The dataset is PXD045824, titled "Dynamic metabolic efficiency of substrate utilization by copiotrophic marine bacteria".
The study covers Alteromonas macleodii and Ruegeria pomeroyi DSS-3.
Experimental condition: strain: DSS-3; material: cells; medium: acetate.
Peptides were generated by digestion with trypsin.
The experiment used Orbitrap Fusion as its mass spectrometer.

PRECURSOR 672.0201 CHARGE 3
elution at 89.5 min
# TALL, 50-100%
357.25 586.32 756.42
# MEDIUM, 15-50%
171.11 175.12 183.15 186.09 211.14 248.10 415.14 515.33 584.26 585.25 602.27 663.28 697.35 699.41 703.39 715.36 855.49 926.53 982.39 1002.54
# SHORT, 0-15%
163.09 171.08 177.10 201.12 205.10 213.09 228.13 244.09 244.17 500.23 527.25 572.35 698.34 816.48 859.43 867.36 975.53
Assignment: QTSDIGLGQSTAVGIGGDPIK
ID confidence: probable, 90%
PTMs: none; Formula: C85H144N24O32; Calculated monoisotopic mass: 2013.0378 Da; Error: +0.3 ppm; Share of listed intensity explained: 61%; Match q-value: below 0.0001; From protein: Succinate--CoA ligase [ADP-forming] subunit alpha (sucD, Q5LXC5); Position in protein: 164-184; Precursor neutral mass: 2013.038 Da
Peak assignments: 357.25 [y(3)]; 586.32 [y(6)]; 756.42 [y(8)]; 855.49 [y(9)]; 926.53 [y(10)]; 602.27 [b(6)]; 715.36 [b(7)]; 213.09 [b(2)-NH3]; 415.14 [b(4)-NH3]; 584.26 [b(6)-H2O]; 585.25 [b(6)-NH3]; 697.35 [b(7)-H2O]; 171.11 [int. IG]; 183.15 [int. PI-CO]; 186.09 [int. GQ]; 211.14 [int. PI]; 228.13 [int. GLG]
Another precursor seems to contribute: ENVGELMVIQGR, 2+, precursor 672.85. Ions: 175.12 [y(1)]; 244.09 [b(2)]; 572.35 [y(5)]; 703.39 [y(6)]; 816.48 [y(7)]; 1002.54 [y(9)]